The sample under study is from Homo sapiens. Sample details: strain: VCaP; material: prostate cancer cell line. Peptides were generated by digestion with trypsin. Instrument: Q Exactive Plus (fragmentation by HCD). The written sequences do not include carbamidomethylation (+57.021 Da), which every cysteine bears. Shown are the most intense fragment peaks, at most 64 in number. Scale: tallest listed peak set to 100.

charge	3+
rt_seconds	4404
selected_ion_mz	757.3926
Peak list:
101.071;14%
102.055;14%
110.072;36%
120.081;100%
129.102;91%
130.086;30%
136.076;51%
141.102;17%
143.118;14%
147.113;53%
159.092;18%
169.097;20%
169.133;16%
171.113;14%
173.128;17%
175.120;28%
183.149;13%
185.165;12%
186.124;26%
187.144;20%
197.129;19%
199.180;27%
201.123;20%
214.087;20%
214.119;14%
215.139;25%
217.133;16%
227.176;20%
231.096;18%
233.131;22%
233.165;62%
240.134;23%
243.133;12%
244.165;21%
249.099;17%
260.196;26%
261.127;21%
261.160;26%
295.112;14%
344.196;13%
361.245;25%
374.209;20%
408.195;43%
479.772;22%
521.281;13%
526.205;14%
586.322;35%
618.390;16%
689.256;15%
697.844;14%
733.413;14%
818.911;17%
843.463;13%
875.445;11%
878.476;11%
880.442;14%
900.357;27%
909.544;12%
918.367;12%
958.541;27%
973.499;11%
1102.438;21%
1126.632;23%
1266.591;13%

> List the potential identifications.
LFM(ox)LLLEKEEQM(ox)DGTVTLK
P(correct): 99%

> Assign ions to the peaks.
120.081 immonium F
129.102 y(1)-H2O
233.165 a(2)
147.113 y(1)
408.195 b(3)
130.086 y(1)-NH3
261.160 b(2)
260.196 y(2)
361.245 y(3)
374.209 internal-M(ox)LL
818.911 y(14)++
618.390 y(6)
101.071 immonium Q
697.844 y(12)++
102.055 immonium E
733.413 y(7)
880.442 y(8)
344.196 b(3)-CH4SO
521.281 b(4)
1266.591 y(11)
875.445 y(15)++

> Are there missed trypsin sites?
Cleavage did not occur after K8; the total is 1.